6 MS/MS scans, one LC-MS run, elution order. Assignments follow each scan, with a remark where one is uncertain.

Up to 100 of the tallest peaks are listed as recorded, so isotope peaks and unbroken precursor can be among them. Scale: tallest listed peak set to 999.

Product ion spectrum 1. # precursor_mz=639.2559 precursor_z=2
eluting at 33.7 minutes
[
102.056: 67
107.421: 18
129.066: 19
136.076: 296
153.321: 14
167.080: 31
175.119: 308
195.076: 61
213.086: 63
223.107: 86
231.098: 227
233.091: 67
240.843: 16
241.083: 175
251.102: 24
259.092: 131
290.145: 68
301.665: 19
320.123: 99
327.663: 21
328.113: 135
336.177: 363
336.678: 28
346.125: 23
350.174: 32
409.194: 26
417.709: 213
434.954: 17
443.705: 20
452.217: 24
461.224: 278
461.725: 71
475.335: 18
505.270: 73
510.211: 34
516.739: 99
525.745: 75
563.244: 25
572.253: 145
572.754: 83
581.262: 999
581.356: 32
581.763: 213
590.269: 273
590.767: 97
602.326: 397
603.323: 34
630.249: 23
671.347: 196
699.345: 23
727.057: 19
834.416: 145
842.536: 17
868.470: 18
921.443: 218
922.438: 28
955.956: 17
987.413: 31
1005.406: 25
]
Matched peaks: 602.326 is y5; 336.177 is y6-H3PO4++; 175.119 is y1; 136.076 is imm(Y); 461.224 is y8-H3PO4++; 590.269 is precursor-H3PO4++; 231.098 is a2; 921.443 is y8-H3PO4; 417.709 is y7-H3PO4++; 671.347 is y6-H3PO4; 241.083 is b2-H2O; 834.416 is y7-H3PO4; 328.113 is b3-H2O; 259.092 is b2; 590.767 is precursor-H3PO4++ isotope; 223.107 is int. SY-CO; 525.745 is y9-H3PO4++; 505.270 is y4; 461.725 is y8-H3PO4++ isotope; 290.145 is y2; 233.091 is int. SY-H2O; 102.056 is a1; 510.211 is y8++; 336.678 is y6-H3PO4++ isotope; 922.438 is y8-H3PO4 isotope; 1005.406 is b9-H3PO4; 251.102 is int. SY; 346.125 is b3; 630.249 is precursor-H2O++; 301.665 is y5++
Best match: EESYS(ph)PSKDR (99%)
Mods: phosphorylation on S5
Molecular formula: C49H77N14O24P
Theoretical neutral mass: 1276.4973 Da
Explained intensity: 65%
From protein: Remodeling and spacing factor 1 (RSF1, Q96T23)
Position in protein: 469-478
Residues the ladder does not order: Y4-S5, S7-K8

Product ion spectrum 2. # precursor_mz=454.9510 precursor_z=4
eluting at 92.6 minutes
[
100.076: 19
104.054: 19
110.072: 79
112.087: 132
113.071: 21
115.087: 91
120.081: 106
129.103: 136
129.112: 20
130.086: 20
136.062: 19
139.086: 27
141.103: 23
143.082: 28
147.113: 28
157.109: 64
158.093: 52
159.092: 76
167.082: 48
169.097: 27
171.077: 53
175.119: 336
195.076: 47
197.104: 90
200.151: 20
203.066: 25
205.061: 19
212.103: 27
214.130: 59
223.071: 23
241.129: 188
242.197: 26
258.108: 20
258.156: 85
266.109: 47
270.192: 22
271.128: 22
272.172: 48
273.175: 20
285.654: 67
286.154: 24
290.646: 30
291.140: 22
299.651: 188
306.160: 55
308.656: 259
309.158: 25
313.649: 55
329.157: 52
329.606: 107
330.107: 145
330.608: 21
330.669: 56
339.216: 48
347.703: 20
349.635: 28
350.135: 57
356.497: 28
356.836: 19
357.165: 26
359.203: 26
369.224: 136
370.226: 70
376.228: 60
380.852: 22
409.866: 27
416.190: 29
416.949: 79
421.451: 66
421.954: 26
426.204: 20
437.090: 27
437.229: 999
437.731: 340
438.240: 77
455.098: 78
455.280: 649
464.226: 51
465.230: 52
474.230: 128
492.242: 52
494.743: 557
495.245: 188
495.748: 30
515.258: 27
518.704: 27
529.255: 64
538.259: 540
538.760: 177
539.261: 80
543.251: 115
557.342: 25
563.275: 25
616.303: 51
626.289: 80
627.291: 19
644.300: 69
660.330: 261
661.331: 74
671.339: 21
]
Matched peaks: 437.229 is y7++; 494.743 is y8++; 538.259 is y9++; 437.731 is y7++ isotope; 175.119 is y1; 660.330 is y5; 495.245 is y8++ isotope; 241.129 is b2-NH3; 538.760 is y9++ isotope; 112.087 is imm(R-NH3); 474.230 is b4; 543.251 is b5-H3PO4; 258.156 is b2; 539.261 is y9++ 2nd isotope; 159.092 is imm(W); 661.331 is y5 isotope; 644.300 is b6-H3PO4; 529.255 is y9-H2O++; 157.109 is y1-H2O; 214.130 is int. GR; 330.669 is y5++; 306.160 is y2; 329.157 is int. DGR; 492.242 is y3; 158.093 is y1-NH3; 495.748 is y8++ 2nd isotope; 416.190 is int. SDGR; 169.097 is int. PA; 359.203 is b3; 203.066 is int. SD; 563.275 is y4; 141.103 is int. PA-CO; 129.112 is imm(R); 104.054 is imm(M)
Best match: TRTDS(ph)TSDGRPAWMR (80%) or TRTDSTS(ph)DGRPAWMR (10%) or TRTDST(ph)SDGRPAWMR (10%)
The site of the modification is ambiguous.
From protein: Cytoplasmic dynein 1 heavy chain 1 (DYNC1H1, Q14204)
Position in protein: 4364-4378

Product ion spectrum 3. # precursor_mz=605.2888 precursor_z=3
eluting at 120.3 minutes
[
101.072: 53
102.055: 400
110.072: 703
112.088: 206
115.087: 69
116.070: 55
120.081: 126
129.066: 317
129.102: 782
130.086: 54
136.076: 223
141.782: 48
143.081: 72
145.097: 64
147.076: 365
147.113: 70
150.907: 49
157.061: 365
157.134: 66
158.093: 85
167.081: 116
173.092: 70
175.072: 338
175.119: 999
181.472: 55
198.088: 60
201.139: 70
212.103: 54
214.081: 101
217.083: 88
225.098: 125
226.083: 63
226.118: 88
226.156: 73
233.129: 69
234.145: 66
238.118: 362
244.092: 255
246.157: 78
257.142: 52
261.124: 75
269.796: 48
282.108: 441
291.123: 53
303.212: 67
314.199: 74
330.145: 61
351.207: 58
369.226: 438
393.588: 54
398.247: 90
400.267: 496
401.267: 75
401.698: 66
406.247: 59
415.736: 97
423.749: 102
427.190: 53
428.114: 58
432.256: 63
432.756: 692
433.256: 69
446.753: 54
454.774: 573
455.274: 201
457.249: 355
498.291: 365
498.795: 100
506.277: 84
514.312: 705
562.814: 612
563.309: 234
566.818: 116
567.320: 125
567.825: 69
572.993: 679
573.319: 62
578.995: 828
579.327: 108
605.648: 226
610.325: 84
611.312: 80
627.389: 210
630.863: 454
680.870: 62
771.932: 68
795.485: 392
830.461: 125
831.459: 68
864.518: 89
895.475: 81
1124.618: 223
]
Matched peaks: 175.119 is y1; 514.312 is y4; 432.756 is y8-H3PO4++; 562.814 is y10-H3PO4++; 795.485 is y7; 157.061 is b2-H2O; 147.076 is a2; 175.072 is b2; 244.092 is b3-H2O; 136.076 is imm(Y); 1124.618 is y10-H3PO4; 627.389 is y5; 112.088 is imm(R-NH3); 398.247 is y7++; 864.518 is y8-H3PO4; 158.093 is y1-NH3; 314.199 is y5++; 433.256 is y8-H3PO4++ isotope; 303.212 is y2
Best match: SSSSSGVPYS(ph)PAIPNKR (99%)
Mods: phosphorylation on S10
Molecular formula: C74H121N22O29P
Theoretical neutral mass: 1812.8407 Da
Explained intensity: 34%
From protein: Exocyst complex component 7 (EXOC7, Q9UPT5)
Position in protein: 241-257
Residues the ladder does not order: S3-S10, P11-A12, P14-N15

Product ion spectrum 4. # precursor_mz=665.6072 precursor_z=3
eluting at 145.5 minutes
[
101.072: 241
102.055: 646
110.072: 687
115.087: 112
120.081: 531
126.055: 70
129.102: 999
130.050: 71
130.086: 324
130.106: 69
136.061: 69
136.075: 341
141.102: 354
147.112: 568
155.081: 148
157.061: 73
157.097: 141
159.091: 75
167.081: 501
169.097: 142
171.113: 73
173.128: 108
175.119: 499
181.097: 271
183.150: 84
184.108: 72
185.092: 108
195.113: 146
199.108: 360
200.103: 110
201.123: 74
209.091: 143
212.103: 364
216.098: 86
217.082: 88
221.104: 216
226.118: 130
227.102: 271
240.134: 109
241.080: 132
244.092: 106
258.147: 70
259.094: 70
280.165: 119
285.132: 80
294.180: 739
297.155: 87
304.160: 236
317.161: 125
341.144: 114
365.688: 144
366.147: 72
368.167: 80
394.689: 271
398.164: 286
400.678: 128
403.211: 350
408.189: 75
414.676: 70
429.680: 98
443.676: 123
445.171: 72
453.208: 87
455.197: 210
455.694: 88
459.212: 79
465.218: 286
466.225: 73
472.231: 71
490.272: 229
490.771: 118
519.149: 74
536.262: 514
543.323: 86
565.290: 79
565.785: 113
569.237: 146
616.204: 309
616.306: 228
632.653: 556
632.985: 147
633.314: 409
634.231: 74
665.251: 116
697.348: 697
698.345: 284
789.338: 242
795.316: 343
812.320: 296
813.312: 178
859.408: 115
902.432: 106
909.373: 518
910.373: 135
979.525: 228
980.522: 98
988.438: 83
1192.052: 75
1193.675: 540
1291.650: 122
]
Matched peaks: 129.102 is y1-H2O; 294.180 is y2; 110.072 is imm(H); 102.055 is imm(E); 147.112 is y1; 120.081 is imm(F); 909.373 is y7; 536.262 is b5-H3PO4; 633.314 is b6-H3PO4; 141.102 is a2; 130.086 is y1-NH3; 616.204 is int. PNEC(cam)D; 812.320 is y6; 569.237 is y4; 365.688 is b7-H3PO4++; 169.097 is b2; 910.373 is y7 isotope; 317.161 is b6-H3PO4++; 859.408 is b8-H3PO4; 341.144 is int. EPN; 634.231 is b5; 519.149 is int. NEC(cam)D; 366.147 is b6++; 414.676 is b7++; 130.106 is y1-H2O isotope
Best match: APFHT(ph)PPEEPNEC(cam)DFK (99%)
Mods: phosphorylation on T5 and carbamidomethylation on C13
Molecular formula: C85H120N21O31PS
Theoretical neutral mass: 1993.7917 Da
Explained intensity: 38%
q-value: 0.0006
From protein: Protein DBF4 homolog A (DBF4, Q9UBU7)
Position in protein: 549-564
Residues the ladder does not order: A1-P2, F3-T5, N11-E12, C13-D14

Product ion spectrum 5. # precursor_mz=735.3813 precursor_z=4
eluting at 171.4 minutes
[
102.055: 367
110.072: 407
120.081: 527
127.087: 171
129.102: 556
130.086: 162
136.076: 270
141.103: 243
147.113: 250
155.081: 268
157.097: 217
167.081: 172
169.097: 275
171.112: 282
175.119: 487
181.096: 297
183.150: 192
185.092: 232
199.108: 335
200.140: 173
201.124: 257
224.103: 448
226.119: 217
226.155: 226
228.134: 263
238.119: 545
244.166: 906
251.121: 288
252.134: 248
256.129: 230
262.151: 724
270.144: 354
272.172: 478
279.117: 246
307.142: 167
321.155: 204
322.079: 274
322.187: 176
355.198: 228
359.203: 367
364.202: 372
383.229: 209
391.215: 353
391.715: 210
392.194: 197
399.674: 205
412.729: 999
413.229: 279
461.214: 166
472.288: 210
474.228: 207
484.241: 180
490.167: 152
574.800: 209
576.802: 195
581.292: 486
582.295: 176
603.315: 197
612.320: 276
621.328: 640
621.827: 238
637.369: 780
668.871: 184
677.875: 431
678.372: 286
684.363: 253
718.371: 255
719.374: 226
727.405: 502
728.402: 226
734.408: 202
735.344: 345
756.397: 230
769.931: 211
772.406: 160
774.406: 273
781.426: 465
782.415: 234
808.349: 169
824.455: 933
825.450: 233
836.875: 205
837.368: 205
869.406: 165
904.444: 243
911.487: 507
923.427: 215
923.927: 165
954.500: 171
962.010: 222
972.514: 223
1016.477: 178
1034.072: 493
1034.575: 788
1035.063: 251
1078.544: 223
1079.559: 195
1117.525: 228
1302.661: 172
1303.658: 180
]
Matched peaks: 412.729 is y8++; 824.455 is y8; 244.166 is y2; 1034.575 is y22-H3PO4++ isotope; 621.328 is b12++; 129.102 is y1-H2O; 238.119 is int. PAS-H2O; 911.487 is y9; 727.405 is y7; 1034.072 is y22-H3PO4++; 581.292 is int. PPGSLE; 677.875 is b13++; 364.202 is y7++; 102.055 is imm(E); 270.144 is int. PTA; 678.372 is b13++ isotope; 413.229 is y8++ isotope; 612.320 is b12-H2O++; 322.079 is int. PGS(ph); 774.406 is b7; 147.113 is y1; 252.134 is int. PPG; 621.827 is b12++ isotope; 256.129 is int. PAS; 756.397 is b7-H2O; 355.198 is y3-H2O; 226.155 is y2-H2O; 728.402 is y7 isotope; 972.514 is b9; 226.119 is int. APG; 769.931 is b15++; 383.229 is int. PTAI; 574.800 is y12-H3PO4++; 603.315 is y13-H3PO4++; 576.802 is b11-H2O++; 668.871 is b13-H2O++; 484.241 is int. PGSLE; 1303.658 is y14-H3PO4 isotope; 582.295 is int. PPGSLE isotope; 1302.661 is y14-H3PO4; 954.500 is b9-H2O; 130.086 is y1-NH3; 490.167 is int. PGS(ph)PA
Best match: RKADTTTPTPTAILAPGS(ph)PASPPGSLEPK (95%)
Mods: phosphorylation on S18
Molecular formula: C125H209N34O45P
Theoretical neutral mass: 2937.4849 Da
Explained intensity: 49%
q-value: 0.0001
From protein: Bromodomain-containing protein 2 (BRD2, P25440)
Position in protein: 281-309
Residues the ladder does not order: R1-T7, P8-T9, P10-A12, L14-A15, P16-A20, P23-E27

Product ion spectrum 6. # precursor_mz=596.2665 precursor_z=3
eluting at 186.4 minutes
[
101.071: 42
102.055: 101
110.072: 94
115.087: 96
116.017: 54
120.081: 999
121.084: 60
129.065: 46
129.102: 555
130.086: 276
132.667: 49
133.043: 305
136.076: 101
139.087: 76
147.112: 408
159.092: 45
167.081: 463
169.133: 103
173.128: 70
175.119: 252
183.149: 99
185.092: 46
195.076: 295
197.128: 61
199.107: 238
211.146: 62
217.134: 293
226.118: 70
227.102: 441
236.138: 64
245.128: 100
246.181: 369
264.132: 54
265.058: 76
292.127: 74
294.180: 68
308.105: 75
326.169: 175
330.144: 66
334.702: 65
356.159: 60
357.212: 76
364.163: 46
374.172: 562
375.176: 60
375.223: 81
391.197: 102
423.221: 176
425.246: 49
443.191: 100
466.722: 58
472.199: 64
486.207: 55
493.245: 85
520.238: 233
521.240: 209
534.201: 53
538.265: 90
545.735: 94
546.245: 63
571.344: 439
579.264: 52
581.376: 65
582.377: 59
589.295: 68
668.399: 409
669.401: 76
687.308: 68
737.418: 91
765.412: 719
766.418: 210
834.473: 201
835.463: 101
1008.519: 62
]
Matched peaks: 120.081 is imm(F); 374.172 is b3; 129.102 is y1-H2O; 167.081 is int. SP-H2O; 227.102 is int. PE; 571.344 is y5; 668.399 is y6; 147.112 is y1; 246.181 is y2; 133.043 is imm(C(cam)); 217.134 is a2; 130.086 is y1-NH3; 199.107 is int. PE-CO; 834.473 is y8-H3PO4; 423.221 is int. PPVE; 326.169 is int. PVE; 169.133 is int. PV-CO; 102.055 is imm(E); 245.128 is b2; 737.418 is y7-H3PO4; 375.223 is y3; 357.212 is y3-H2O; 669.401 is y6 isotope; 265.058 is int. PS(ph); 308.105 is int. FC(cam); 294.180 is int. PPV; 334.702 is y6++; 197.128 is int. PV; 375.176 is b3 isotope; 356.159 is b3-H2O; 121.084 is imm(F) isotope; 466.722 is y8++; 534.201 is int. PEFC(cam); 185.092 is int. SP
Best match: FPEFC(cam)SSPS(ph)PPVEVK (85%) or FPEFC(cam)SS(ph)PSPPVEVK (10%)
The site of the modification is ambiguous.
Mods: carbamidomethylation on C5 and phosphorylation on S9
Molecular formula: C78H116N17O27PS
Theoretical neutral mass: 1785.7685 Da
Explained intensity: 64%
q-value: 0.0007
From protein: Integrator complex subunit 3 (INTS3, Q68E01)
Position in protein: 494-508
Residues the ladder does not order: F1-P2, F4-S7, P8-S9, P11-V12

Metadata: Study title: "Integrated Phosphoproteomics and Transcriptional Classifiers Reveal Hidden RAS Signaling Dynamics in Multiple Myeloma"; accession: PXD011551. Sample organism: Homo sapiens. Recorded for this sample: health: multiple myeloma; strain: AMO-1; extract: phosphopeptide enrichment (Fe3+-IMAC). Proteolysis was carried out with trypsin. MS instrument: Q Exactive Plus | fragmentation: HCD.